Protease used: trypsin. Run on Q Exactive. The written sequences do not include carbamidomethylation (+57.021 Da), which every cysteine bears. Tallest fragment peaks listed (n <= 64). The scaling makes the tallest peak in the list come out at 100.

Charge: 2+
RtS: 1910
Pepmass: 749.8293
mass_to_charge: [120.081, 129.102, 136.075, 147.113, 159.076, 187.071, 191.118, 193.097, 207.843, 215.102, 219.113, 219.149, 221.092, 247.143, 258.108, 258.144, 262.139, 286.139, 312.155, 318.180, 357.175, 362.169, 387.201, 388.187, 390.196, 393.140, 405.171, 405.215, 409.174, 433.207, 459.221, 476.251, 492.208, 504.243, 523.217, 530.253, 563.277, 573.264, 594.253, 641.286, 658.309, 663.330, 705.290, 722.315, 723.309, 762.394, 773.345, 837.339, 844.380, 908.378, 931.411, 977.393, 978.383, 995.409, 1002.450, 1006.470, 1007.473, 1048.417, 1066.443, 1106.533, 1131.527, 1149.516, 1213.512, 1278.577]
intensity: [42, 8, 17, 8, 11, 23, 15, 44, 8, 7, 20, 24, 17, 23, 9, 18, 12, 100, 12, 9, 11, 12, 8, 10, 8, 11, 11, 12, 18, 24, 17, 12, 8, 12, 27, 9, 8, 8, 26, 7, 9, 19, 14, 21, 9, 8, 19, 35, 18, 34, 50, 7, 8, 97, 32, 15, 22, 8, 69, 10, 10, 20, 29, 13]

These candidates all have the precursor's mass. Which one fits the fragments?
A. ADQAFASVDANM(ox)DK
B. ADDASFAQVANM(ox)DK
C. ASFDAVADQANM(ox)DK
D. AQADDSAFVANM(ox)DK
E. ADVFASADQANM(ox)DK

ADVFASADQANM(ox)DK, candidate E.

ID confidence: 99%
Peaks accounted for: 147.113 -> y1 +K, 262.139 -> y2 +D, 409.174 -> y3 +M(ox), 523.217 -> y4 +N, 594.253 -> y5 +A, 722.315 -> y6 +Q, 837.339 -> y7 +D, 908.378 -> y8 +A, 995.409 -> y9 +S, 1066.443 -> y10 +A, 1213.512 -> y11 +F, 187.071 -> b2 +AD, 286.139 -> b3 +V, 433.207 -> b4 +F, 504.243 -> b5 +A, 129.102 -> y1-H2O, 459.221 -> y4-CH4SO, 530.253 -> y5-CH4SO, 705.290 -> y6-NH3, 773.345 -> y7-CH4SO, 844.380 -> y8-CH4SO, 931.411 -> y9-CH4SO, 977.393 -> y9-H2O, 978.383 -> y9-NH3, 1002.450 -> y10-CH4SO, 1149.516 -> y11-CH4SO, 573.264 -> b6-H2O, 159.076 -> a2, 258.144 -> a3, 405.215 -> a4, 476.251 -> a5, 191.118 -> internal-FA-CO, 215.102 -> internal-DV, 219.113 -> internal-FA, 219.149 -> internal-VF-CO, 247.143 -> internal-VF, 318.180 -> internal-VFA, 362.169 -> internal-DVF, 120.081 -> imm. F
Looks chimeric with: GYGDVDEVTTANEK, charge 2, m/z 749.34; its peaks: 221.092 -> b2, 390.196 -> y3, 393.140 -> b4, 492.208 -> b5, 663.330 -> y6, 762.394 -> y7, 1006.470 -> y9